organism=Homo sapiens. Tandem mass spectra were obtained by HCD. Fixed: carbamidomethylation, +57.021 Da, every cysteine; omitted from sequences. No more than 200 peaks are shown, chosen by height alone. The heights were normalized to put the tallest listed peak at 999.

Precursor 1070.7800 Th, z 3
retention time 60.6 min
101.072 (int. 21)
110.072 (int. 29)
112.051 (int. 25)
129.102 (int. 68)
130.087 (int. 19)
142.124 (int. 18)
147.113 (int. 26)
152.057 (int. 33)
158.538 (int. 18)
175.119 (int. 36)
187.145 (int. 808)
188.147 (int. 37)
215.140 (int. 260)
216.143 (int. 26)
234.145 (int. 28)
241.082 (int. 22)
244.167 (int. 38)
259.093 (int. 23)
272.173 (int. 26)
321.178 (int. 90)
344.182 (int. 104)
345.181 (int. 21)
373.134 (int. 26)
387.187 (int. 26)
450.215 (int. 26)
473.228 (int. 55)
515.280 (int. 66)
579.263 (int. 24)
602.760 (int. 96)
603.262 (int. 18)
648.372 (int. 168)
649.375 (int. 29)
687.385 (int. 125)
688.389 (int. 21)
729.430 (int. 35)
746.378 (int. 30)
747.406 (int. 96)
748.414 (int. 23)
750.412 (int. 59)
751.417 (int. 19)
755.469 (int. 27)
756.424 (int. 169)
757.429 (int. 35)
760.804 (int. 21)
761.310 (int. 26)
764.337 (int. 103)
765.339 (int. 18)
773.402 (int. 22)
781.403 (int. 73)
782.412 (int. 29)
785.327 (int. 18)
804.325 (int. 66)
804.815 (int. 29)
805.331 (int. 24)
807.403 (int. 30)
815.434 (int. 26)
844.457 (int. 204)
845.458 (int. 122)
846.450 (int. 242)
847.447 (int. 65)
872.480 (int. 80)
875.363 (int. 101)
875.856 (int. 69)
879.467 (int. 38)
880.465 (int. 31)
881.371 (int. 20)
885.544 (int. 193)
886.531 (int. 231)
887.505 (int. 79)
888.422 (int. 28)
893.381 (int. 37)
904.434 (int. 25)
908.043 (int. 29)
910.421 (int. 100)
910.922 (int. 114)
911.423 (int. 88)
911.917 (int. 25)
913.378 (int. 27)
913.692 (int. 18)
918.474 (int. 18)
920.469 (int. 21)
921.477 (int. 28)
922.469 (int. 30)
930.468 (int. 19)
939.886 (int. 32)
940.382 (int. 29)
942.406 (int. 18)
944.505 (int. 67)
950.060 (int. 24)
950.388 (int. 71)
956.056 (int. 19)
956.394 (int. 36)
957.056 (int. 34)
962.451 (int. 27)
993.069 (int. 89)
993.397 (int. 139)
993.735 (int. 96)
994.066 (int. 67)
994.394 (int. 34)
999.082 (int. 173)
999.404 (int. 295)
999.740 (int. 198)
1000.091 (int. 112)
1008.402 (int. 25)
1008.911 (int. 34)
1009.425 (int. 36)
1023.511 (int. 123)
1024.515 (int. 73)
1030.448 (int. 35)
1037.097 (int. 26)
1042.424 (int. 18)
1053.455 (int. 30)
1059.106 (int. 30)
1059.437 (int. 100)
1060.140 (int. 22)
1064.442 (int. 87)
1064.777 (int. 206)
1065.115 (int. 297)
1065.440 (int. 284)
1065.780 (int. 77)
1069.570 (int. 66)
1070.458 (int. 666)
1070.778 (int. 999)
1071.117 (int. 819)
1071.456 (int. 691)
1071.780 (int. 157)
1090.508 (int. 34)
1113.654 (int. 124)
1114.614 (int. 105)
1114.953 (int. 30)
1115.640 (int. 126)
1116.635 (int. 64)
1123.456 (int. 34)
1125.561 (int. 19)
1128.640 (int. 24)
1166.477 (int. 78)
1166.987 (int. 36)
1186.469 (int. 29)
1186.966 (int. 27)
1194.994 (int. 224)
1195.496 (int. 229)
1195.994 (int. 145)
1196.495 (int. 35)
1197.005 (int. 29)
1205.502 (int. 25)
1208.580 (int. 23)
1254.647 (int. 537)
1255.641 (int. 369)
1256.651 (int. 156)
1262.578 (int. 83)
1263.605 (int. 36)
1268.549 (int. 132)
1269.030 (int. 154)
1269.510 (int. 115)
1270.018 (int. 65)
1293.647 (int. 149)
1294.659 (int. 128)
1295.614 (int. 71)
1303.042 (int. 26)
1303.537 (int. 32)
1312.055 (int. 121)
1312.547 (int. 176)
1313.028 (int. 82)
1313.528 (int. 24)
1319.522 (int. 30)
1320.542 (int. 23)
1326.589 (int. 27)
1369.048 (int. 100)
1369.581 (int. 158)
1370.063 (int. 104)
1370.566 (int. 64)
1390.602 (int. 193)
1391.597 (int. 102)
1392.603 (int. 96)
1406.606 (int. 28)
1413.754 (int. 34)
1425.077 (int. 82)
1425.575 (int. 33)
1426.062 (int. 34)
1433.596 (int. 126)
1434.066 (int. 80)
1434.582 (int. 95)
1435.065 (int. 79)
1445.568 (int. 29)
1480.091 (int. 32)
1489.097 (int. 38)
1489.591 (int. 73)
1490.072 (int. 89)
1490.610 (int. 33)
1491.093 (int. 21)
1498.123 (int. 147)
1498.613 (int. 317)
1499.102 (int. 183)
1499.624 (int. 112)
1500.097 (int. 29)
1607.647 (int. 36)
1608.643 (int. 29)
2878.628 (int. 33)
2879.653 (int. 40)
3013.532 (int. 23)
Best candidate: TIEEN[Deamidated]SFGSQTHEAASNSDSSHEGQEESSK, probable, 95%
Modified residues: deamidation on N5 | Elemental formula: C127H192N38O60 | Theoretical neutral mass: 3209.3141 Da | Matched intensity: 47% | Bond coverage: 23 of 29 | Source protein: Golgin subfamily A member 5 (GOLGA5, Q8TBA6) | Residues: 170-199 | Neutral mass: 3209.318 Da | Residues whose order the peaks leave open: S9-T11, N17-S18, G24-Q25
Fragment matches: immonium Q (101.072) | immonium H (110.072) | y1-18 (129.102) | y1-17 (130.087) | y1 (147.113) | a2 (187.145) | a2+i (188.147) | b2 (215.140) | b2+i (216.143) | y2 (234.145) | y3 (321.178) | b3 (344.182) | y4 (450.215) | b4 (473.228) | y5 (579.263) | y11(2+) (602.760) | y11(2+)+i (603.262) | y14(2+) (760.804) | y14(2+)+i (761.310) | y7 (764.337) | y7+i (765.339) | y15(2+) (804.325) | y17(2+) (875.363) | y8 (893.381) | y18(2+) (939.886) | y18(2+)+i (940.382) | y27(3+) (956.394) | y28(3+) (999.404) | y28(3+)+i (999.740) | y19(2+) (1008.402) | y19(2+)+i (1008.911) | y9 (1030.448) | y29(3+) (1037.097) | precursor-18(3+) (1064.777) | precursor-18(3+)+i (1065.115) | precursor-18(3+)+2i (1065.440) | precursor-18(3+)+3i (1065.780) | precursor(3+) (1070.778) | precursor(3+)+i (1071.117) | precursor(3+)+2i (1071.456) | y22(2+) (1166.477) | y22(2+)+i (1166.987) | y23-17(2+) (1186.469) | y23-17(2+)+i (1186.966) | y23(2+) (1194.994) | y23(2+)+i (1195.496) | y23(2+)+2i (1195.994) | y23(2+)+3i (1196.495) | y24(2+) (1268.549) | y25-18(2+) (1303.042) | y25-18(2+)+i (1303.537) | y25(2+) (1312.055) | y25(2+)+i (1312.547) | y12 (1319.522) | y26(2+) (1369.581) | y27-18(2+) (1425.077) | y27-18(2+)+i (1425.575) | y27(2+) (1434.066) | b27(2+) (1445.568) | b28-18(2+) (1480.091) | b28(2+) (1489.097) | b28(2+)+i (1489.591) | y28-17(2+) (1490.072) | y28(2+) (1498.613) | y28(2+)+i (1499.102) | y15 (1607.647) | y15+i (1608.643)